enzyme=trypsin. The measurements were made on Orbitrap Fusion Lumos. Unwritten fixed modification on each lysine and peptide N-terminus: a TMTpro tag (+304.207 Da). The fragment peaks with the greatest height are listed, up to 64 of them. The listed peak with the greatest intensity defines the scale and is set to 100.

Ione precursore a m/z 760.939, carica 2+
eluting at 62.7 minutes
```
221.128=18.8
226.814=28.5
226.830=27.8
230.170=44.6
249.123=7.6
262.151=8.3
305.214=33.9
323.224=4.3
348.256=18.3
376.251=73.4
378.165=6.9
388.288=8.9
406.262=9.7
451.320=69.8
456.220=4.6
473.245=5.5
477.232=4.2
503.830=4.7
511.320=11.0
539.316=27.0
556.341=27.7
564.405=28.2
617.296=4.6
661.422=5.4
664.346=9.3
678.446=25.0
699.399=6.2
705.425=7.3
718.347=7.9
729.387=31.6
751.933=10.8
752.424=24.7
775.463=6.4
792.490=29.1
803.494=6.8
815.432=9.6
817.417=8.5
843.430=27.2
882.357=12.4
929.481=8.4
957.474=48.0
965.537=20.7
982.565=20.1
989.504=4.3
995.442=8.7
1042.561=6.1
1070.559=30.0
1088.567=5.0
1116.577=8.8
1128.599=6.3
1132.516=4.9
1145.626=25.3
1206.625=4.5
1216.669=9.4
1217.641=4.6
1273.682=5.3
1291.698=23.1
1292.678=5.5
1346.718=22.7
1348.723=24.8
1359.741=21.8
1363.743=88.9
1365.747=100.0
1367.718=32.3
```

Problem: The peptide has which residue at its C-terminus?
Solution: It is lysine (K).

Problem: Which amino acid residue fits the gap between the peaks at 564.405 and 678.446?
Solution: The residue matching the gap of 114.041 is asparagine (N), residue mass 114.043.

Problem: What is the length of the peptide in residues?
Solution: Number of residues: 7.

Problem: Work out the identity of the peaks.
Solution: 451.32 [y1]; 564.41 [y2]; 678.45 [y3]; 792.49 [y4]; 982.57 [y5]; 1145.63 [y6]; 376.25 [b1]; 539.32 [b2]; 729.39 [b3]; 843.43 [b4]; 957.47 [b5]; 1070.56 [b6]; 661.42 [y3-NH3]; 775.46 [y4-NH3]; 965.54 [y5-NH3]; 1128.60 [y6-NH3]; 348.26 [a1]; 511.32 [a2]; 815.43 [a4]; 929.48 [a5]; 1042.56 [a6]; 751.93 [prec-H2O 2+]; 752.42 [prec-NH3 2+]; 305.21 [whole tag]

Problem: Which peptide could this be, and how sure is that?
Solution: AYW[Trp->Kynurenin]NNLK
Est. probability: 90%

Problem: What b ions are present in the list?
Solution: b1, b2, b3, b4, b5 and b6.

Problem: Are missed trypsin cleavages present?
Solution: None were missed.

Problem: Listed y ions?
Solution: y1, y2, y3, y4, y5 and y6.

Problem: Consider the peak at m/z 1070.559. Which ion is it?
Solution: m/z 1070.559 represents b6, namely the first 6 residues (AYWNNL), charge 1+.